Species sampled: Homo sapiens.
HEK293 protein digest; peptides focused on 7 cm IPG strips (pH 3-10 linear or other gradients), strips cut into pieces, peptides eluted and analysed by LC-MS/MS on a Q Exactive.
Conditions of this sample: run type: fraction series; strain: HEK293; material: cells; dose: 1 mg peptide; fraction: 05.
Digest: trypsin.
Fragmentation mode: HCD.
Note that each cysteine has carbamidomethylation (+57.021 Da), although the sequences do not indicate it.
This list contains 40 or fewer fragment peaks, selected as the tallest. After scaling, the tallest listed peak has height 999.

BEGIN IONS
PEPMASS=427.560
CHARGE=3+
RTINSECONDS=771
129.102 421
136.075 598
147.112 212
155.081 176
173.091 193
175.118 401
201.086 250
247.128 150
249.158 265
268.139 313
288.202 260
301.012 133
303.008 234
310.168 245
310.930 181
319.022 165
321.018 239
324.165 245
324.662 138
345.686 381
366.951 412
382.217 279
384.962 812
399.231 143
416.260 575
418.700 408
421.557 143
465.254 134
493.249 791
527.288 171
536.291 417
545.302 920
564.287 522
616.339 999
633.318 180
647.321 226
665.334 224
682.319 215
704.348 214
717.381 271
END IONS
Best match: (pyro)-QRPQATAEQIR
P(correct): 0.99
Alternative assignments: none close
Molecular formula: C53H89N19O18
Bonds covered: 8 of 10
From protein: Ubiquitin-associated protein 2-like (UBAP2L, Q14157)
Residues: 27-37
Order not shown by the fragments: Q1-R2, P3-Q4
What each peak is: 616.339 = y5, 545.302 = y4, 493.249 = b4, 416.260 = y3, 564.287 = b5, 536.291 = a5, 175.118 = y1, 268.139 = b2, 382.217 = RPQ internal, 717.381 = y6, 288.202 = y2, 201.086 = AE internal, 324.165 = b6-18^2, 647.321 = b6-18, 665.334 = b6, 173.091 = AT internal, 155.081 = AT-18 internal, 527.288 = y4-18, 247.128 = b4^2, 399.231 = y3-17, 421.557 = precursor-18^3, 465.254 = a4